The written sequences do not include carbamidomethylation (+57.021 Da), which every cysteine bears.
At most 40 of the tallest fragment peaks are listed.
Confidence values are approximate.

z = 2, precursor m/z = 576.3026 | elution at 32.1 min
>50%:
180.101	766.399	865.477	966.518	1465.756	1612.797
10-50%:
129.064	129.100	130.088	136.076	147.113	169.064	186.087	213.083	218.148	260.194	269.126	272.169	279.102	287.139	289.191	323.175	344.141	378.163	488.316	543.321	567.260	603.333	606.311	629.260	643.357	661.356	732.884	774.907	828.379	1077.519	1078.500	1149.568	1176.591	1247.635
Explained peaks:
130.088 y1-NH3
136.076 imm. Y
147.113 y1
169.064 b2-NH3
186.087 b2
260.194 y2
269.126 b3-H2O
287.139 b3
488.316 y4
603.333 y5
766.399 y6
865.477 y7
966.518 y8
Call: GQTVYDVELK
Reliability: very high, 99%
Other candidates: none close
Molecular formula: C51H82N12O18; Calculated monoisotopic mass: 1150.5870 Da; Precursor neutral mass: 1150.591 Da; Residues whose order the peaks leave open: G1-Q2, V7-E8

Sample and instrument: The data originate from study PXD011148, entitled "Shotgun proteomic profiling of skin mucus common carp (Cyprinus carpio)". Sample source (organism): Cyprinus carpio. The study examines how common carp skin mucus proteins change after exposure to the ciliate parasite Ichthyophthirius multifiliis. Fish were exposed by cohabitation with naturally infected gourami, and their skin mucus was sampled at 1 and 9 days post-exposure, alongside non-exposed controls (3 fish per group). The sample: material: skin mucus; treatment: Ichthyophthirius multifiliis exposure by cohabitation; time: 9 days post-exposure; group: exposed 9 days. Digestion of the proteins employed trypsin. Data acquired on TripleTOF 5600.